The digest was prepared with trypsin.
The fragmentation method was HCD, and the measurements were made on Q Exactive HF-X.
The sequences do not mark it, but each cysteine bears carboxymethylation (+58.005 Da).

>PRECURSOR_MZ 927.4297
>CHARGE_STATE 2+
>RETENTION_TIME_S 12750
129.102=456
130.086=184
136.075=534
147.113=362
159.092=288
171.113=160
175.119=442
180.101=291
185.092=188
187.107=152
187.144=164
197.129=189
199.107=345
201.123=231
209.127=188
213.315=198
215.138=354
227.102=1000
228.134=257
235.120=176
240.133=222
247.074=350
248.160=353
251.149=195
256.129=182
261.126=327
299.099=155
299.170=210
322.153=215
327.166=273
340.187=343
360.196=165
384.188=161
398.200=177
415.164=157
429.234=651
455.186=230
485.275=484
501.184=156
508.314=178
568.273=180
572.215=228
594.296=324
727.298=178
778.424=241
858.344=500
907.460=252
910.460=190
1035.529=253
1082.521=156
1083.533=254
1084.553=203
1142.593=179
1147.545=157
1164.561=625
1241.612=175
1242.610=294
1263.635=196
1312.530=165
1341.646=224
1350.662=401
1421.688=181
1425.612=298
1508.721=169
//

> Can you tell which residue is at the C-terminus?
Arginine, R.

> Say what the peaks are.
175.119 -> y1; 247.074 -> b2; 415.164 -> b4-H2O; 594.296 -> y5; 778.424 -> y7; 907.460 -> y8; 1035.529 -> y9; 1147.545 -> y10-NH3; 1164.561 -> y10; 1263.635 -> y11; 1350.662 -> y12; 1421.688 -> y13; 1508.721 -> y14

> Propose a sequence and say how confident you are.
MDVSASVEQEALSNAFR (prob. 90%)